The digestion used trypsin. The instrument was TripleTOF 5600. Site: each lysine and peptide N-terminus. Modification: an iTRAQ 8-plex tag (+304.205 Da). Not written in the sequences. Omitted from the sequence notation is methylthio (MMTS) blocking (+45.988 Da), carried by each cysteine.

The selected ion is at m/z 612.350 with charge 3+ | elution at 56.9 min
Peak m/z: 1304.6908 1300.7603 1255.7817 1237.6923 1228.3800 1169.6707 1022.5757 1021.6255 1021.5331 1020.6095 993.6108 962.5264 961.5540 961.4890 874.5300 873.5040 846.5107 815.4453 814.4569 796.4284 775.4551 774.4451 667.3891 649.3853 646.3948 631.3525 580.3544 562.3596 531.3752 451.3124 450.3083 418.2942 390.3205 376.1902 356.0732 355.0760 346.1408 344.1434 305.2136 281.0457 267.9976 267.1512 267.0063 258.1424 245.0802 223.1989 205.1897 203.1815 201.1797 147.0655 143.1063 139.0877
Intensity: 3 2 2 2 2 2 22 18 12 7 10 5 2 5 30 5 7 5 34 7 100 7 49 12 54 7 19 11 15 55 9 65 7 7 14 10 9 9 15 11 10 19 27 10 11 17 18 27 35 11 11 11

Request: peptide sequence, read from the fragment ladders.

For precursor m/z 612.350 and charge 3+: neutral mass 1834.028 Da.

y ions read from the C-terminal end; the starting point is water plus a proton (19.018):
y1 451.3124: +432.2946 = K(+304.21)
y2 580.3544: +129.0420 = E
y3 667.3891: +87.0347 = S
y4 814.4569: +147.0678 = F
Taking the last y ion from MH+ leaves 1020.58 = an unresolved gap

From a start of one proton (1.007), the b ions read from the N-terminal end:
b1 418.2942: +417.2869 = L/I with the terminal +304.21
b2 531.3752: +113.0810 = L/I
b3 646.3948: +115.0196 = D
b4 775.4551: +129.0603 = E
b5 874.5300: +99.0749 = V

b 874.5300 plus y 814.4569 differs from the neutral mass plus two protons by 147.06 = F

Matched to LLDEVFFSEK, 1834.034 Da calc. The masses do not tell L from I, so that choice is not read from the ladders.

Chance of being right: 99%
Fragment ions: cleaved tag 305.2136 | int DEV 344.1434 | b1 418.2942 | y1 451.3124 | b2 531.3752 | y2-H2O 562.3596 | y2 580.3544 | b3 646.3948 | y3-H2O 649.3853 | y3 667.3891 | b4 775.4551 | y4 814.4569 | b5 874.5300 | b8-H2O 1237.6923 | y8 1304.6908